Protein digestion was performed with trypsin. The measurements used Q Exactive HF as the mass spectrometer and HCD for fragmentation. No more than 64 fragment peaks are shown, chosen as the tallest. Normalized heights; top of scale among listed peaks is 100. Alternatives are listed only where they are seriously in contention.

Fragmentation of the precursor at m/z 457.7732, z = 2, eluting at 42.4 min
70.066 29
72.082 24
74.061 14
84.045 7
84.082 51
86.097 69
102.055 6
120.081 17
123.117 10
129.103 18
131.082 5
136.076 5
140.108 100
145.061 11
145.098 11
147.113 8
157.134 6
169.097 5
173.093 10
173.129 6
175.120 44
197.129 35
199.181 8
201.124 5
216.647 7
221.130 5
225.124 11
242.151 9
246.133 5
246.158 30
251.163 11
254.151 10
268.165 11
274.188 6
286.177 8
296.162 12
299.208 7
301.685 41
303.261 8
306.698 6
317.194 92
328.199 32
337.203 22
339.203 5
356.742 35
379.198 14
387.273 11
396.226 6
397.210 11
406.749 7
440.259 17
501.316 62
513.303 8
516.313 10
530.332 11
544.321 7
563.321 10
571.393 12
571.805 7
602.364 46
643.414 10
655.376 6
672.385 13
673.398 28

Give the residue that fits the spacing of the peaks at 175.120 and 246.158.
Gap: 71.038 | Match: alanine (A) | Residue mass: 71.037

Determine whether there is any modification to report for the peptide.
The answer is yes: propionylation on K5.

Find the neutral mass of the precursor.
Neutral mass = 2 × (m/z − 1.00728) = 913.532 Da.

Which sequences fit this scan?
QLATK[+56.0262]AAR (fairly high, 90%)

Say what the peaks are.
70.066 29 unknown
72.082 24 unknown
74.061 14 T immonium
84.045 7 Q-17 immonium
84.082 51 unknown
86.097 69 L/I immonium
102.055 6 unknown
120.081 17 unknown
123.117 10 unknown
129.103 18 unknown
131.082 5 unknown
136.076 5 unknown
140.108 100 unknown
145.061 11 unknown
145.098 11 internal AT-28
147.113 8 unknown
157.134 6 unknown
169.097 5 unknown
173.093 10 internal AT
173.129 6 unknown
175.120 44 y1
197.129 35 unknown
199.181 8 unknown
201.124 5 unknown
216.647 7 unknown
221.130 5 unknown
225.124 11 b2-17
242.151 9 b2
246.133 5 unknown
246.158 30 y2
251.163 11 y4(2+)
254.151 10 unknown
268.165 11 internal TK[+56.0262]-18
274.188 6 unknown
286.177 8 internal TK[+56.0262]
296.162 12 b3-17
299.208 7 unknown
301.685 41 y5(2+)
303.261 8 unknown
306.698 6 unknown
317.194 92 y3
328.199 32 y6-18(2+)
337.203 22 y6(2+)
339.203 5 unknown
356.742 35 unknown
379.198 14 unknown
387.273 11 unknown
396.226 6 b4-18
397.210 11 b4-17
406.749 7 unknown
440.259 17 unknown
501.316 62 y4
513.303 8 unknown
516.313 10 unknown
530.332 11 unknown
544.321 7 unknown
563.321 10 unknown
571.393 12 unknown
571.805 7 unknown
602.364 46 y5
643.414 10 unknown
655.376 6 unknown
672.385 13 unknown
673.398 28 y6